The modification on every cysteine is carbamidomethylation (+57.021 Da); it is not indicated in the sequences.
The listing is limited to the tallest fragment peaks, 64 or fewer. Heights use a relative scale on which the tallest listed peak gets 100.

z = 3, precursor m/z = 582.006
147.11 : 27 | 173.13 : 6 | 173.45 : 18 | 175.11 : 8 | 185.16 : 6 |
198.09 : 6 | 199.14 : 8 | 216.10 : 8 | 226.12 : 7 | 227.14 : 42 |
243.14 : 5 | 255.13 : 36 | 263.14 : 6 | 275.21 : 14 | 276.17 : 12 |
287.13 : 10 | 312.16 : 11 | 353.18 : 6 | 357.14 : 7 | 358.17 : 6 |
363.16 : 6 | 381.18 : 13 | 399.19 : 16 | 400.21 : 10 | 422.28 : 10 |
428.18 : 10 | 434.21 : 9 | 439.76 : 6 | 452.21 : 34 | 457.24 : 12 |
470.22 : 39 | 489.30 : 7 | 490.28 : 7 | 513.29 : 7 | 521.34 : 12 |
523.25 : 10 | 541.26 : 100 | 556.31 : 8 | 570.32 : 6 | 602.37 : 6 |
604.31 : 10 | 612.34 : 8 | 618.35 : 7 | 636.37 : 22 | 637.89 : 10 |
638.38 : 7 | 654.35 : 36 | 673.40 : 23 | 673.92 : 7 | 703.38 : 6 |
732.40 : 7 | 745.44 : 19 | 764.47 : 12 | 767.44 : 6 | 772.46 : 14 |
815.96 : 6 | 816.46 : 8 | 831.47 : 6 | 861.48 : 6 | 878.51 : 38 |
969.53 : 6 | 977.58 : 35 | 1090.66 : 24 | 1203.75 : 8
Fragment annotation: y1 at 147.11, GSA-H2O internal at 198.09, GSA internal at 216.10, a2 at 227.14, NK internal at 243.14, b2 at 255.13, y2 at 275.21, FK internal at 276.17, GSAA internal at 287.13, b3 at 312.16, NKD internal at 358.17, b4-H2O at 381.18, b4 at 399.19, y3 at 422.28, y7++ at 439.76, b5-H2O at 452.21, VNKD internal at 457.24, b5 at 470.22, y8++ at 489.30, y4 at 521.34, b6-H2O at 523.25, b6 at 541.26, y10++ at 602.37, b12++ at 612.34, y5-H2O at 618.35, y5 at 636.37, y11++ at 637.89, b7 at 654.35, y14++ at 745.44, y6 at 764.47, b8 at 767.44, y7-NH3 at 861.48, y7 at 878.51, y8 at 977.58, y9 at 1090.66, y10 at 1203.75
Candidate: (+26)-LDGSAALLVNKDVFKK, 0.90
PTMs: an acetaldehyde adduct on the N-terminus
Calculated monoisotopic mass: 1742.9931 Da
Bonds covered: 14 of 15
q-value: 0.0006

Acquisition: The analysed material came from Fusobacterium nucleatum subsp. nucleatum ATCC 23726. Conditions of this sample: strain: ATCC 23726. Proteolysis: trypsin. Acquisition: HCD on Orbitrap Fusion.